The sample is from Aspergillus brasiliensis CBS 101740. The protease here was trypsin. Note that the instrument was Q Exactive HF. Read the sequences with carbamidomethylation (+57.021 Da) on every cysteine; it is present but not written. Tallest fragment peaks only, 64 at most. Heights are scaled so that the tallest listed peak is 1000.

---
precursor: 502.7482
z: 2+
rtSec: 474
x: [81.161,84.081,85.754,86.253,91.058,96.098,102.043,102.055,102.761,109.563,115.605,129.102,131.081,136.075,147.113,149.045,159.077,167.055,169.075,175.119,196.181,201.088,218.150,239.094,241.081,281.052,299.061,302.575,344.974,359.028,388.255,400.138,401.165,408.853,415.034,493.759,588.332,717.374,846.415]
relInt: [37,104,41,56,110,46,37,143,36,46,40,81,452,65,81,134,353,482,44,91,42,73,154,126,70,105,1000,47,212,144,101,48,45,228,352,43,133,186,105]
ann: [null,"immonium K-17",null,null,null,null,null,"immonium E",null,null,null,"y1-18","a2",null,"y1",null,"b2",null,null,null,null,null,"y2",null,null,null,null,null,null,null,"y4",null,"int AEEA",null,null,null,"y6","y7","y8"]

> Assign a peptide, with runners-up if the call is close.
SAEEAEAVAK [0.99]

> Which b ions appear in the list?
b2.